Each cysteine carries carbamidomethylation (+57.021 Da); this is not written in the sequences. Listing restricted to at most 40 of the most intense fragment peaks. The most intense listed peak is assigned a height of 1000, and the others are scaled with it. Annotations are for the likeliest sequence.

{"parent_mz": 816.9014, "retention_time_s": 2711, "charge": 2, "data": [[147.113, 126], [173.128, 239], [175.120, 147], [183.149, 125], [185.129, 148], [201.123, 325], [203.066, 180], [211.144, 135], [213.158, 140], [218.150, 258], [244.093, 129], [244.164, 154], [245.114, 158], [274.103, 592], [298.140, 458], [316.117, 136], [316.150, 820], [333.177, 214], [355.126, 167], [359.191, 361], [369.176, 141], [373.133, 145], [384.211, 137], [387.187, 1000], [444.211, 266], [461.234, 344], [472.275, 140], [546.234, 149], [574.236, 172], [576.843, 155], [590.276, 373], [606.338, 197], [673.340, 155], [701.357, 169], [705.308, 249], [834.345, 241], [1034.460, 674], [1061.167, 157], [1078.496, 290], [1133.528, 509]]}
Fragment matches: y1 (147.113) | a2 (173.128) | internal AI (185.129) | b2 (201.123) | internal SD (203.066) | internal IV (213.158) | y2 (218.150) | internal QD (244.093) | internal SDA (274.103) | b3-18 (298.140) | b3 (316.150) | y3 (333.177) | internal DEQ-18 (355.126) | a4 (359.191) | b4-18 (369.176) | internal DEQ (373.133) | b4 (387.187) | y4-17 (444.211) | y4 (461.234) | y5 (590.276) | y6 (705.308) | y7 (834.345) | y9 (1034.460) | y10 (1133.528)
Best hit: LSDAIVSLEDEQDAK
Posterior probability: 99%
Mods: none | Chemical formula: C68H113N17O29 | Monoisotopic mass: 1631.7890 Da | Mass error: -0.5 ppm | Matched intensity: 76% | Cleavages seen: 12 of 14 | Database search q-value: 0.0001 | Source protein: Anucleate primary sterigmata protein B (MMYC01_209254, A0A175VT35) | Position in protein: 628-642 | Organism: Madurella mycetomatis | Precursor neutral mass: 1631.788 Da

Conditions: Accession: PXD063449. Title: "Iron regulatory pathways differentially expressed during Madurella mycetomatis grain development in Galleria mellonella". Sample species: Madurella mycetomatis. The sample: strain: MM55; material: mycelia; treatment: iron limitation; time: 7 days; medium: iron-deplete yeast nitrogen base with glucose and glutamine, pH 6.5; extract: SDS lysate, FASP tryptic digest. Enzyme used for proteolysis: trypsin. These are HCD spectra acquired on Q Exactive.